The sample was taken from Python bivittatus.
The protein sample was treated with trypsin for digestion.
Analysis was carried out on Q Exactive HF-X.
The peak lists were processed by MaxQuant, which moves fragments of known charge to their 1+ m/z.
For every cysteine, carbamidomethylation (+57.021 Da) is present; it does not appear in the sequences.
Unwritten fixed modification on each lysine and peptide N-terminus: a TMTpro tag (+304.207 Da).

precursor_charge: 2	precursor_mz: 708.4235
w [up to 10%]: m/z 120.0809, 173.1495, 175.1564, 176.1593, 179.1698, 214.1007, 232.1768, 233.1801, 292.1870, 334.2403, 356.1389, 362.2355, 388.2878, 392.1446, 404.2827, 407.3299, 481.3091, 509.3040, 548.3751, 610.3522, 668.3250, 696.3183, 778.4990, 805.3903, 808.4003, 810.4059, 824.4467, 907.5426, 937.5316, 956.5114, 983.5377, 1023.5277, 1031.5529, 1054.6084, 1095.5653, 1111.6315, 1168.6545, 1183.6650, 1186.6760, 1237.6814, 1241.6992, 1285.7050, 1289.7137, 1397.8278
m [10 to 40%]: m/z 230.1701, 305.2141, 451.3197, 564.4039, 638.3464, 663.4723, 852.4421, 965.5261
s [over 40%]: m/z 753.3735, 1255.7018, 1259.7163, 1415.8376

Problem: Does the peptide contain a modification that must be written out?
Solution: No reportable modification.

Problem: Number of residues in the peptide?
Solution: Residue count: 7.

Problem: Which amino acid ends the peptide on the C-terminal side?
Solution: Lysine (K)

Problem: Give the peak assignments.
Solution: 451.32 is y1 +K, 564.40 is y2 +I, 663.47 is y3 +V, 778.50 is y4 +D, 907.54 is y5 +E, 1054.61 is y6 +F, 362.24 is b1 +G, 509.30 is b2 +F, 638.35 is b3 +E, 753.37 is b4 +D, 852.44 is b5 +V, 965.53 is b6 +I, 334.24 is a1, 481.31 is a2, 610.35 is a3, 824.45 is a5, 937.53 is a6, 1415.84 is parent, 392.14 is int. FED, 120.08 is imm F, 305.21 is tag ion

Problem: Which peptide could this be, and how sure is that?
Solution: GFEDVIK (0.99)

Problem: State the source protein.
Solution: Mitochondrial import receptor subunit TOM70 (TOMM70, A0A9F2NIE4), residues 443 to 449.

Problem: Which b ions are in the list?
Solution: b1, b2, b3, b4, b5 and b6.

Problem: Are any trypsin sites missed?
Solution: No.

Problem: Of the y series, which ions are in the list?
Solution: y1, y2, y3, y4, y5 and y6.